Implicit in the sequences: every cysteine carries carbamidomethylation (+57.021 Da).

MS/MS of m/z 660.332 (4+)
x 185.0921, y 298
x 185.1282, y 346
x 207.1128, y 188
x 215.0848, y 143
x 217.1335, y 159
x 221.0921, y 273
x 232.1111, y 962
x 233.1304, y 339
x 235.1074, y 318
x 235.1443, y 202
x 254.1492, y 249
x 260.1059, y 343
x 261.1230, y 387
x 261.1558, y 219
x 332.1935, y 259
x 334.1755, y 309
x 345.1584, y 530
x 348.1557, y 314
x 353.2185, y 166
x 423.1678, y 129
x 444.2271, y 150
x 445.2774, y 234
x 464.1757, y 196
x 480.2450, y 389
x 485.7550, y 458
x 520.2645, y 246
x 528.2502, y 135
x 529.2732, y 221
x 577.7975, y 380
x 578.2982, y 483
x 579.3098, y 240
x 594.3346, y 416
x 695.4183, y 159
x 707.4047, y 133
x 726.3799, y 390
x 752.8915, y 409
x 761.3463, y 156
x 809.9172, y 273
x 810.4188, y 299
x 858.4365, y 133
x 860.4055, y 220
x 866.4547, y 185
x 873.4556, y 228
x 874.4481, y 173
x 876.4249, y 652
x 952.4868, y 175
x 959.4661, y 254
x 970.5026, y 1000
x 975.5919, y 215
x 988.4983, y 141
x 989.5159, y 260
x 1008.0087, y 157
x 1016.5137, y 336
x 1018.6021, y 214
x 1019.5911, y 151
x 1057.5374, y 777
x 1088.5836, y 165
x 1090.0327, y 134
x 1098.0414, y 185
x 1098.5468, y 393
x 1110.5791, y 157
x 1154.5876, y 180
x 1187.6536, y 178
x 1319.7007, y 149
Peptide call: AICVYGAGDLNWMLQNHHLLANK, 0.99
Modifications: only the fixed ones; Monoisotopic mass: 2637.2944 Da; Cleavages seen: 13 of 22; Taxon: Homo sapiens; Precursor neutral mass: 2637.299 Da; Residues whose order the peaks leave open: A1-I2, G6-A7, G8-D9, W12-M13, L14-H17, H18-L19, N22-K23
Peak labels: [(185.1282, "b2"), (261.1558, "y2"), (332.1935, "y3"), (345.1584, "b3"), (423.1678, "internal CVY"), (444.2271, "b4"), (445.2774, "y4"), (529.2732, "y9-NH3++"), (594.3346, "y10++"), (695.4183, "y6"), (752.8915, "y12++"), (809.9172, "y13++"), (810.4188, "y13++ isotope"), (866.4547, "y14++"), (952.4868, "y16++"), (1008.0087, "y18-NH3++"), (1016.5137, "y18++"), (1098.0414, "y19++"), (1098.5468, "y19++ isotope"), (1187.6536, "y10")]

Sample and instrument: The sample comes from Homo sapiens. Experimental condition: strain: LoVo. The proteins were cleaved with trypsin. Fragmented by HCD.